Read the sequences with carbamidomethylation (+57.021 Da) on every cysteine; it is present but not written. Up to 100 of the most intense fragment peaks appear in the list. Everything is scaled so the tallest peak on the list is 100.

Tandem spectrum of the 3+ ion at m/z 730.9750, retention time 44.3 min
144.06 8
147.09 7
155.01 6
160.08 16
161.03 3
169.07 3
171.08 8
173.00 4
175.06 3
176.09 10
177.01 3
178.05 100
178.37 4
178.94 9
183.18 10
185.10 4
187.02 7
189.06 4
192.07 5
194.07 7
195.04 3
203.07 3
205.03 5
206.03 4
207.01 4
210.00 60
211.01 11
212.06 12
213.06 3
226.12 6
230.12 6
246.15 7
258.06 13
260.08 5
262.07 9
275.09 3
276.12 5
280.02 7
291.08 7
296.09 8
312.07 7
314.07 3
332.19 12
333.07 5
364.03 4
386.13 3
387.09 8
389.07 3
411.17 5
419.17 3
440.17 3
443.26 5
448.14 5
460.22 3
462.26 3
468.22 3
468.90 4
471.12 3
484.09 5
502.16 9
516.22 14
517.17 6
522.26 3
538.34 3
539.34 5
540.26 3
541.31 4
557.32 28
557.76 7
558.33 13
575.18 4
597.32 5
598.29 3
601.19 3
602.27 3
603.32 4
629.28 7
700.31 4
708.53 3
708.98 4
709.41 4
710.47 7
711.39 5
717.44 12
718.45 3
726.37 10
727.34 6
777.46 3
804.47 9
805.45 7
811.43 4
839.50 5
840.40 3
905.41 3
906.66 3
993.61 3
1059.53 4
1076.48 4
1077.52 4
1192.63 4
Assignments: y1 +K 147.09, y3 +GQ 332.19, y4 +Q 460.22, y5 +P 557.32, y6 +C 717.44, y7 +S 804.47, y8 +T 905.41, y11 +DGD 1192.63, b4 468.22, b5 +E 597.32, b6 +E 726.37, b7 +L 839.50, y2-NH3 258.06, a2 183.18, y9-H2O++ or y9-NH3++ 502.16, y6 isotope 718.45, b6 isotope 727.34, b7 isotope 840.40
Top candidate: PLPCEELCDGDTSCPQGQK - 99%
Modifications: only the fixed ones
Monoisotopic mass: 2189.9028 Da
Precursor error: +0.2 ppm
Intensity explained: 20%
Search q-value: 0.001
Residues whose order the peaks leave open: P1-C4, D9-D11, G17-Q18

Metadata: Cleaved with trypsin. MS/MS fragmentation: HCD. Fragment masses are of low resolution, good to about 0.5 m/z.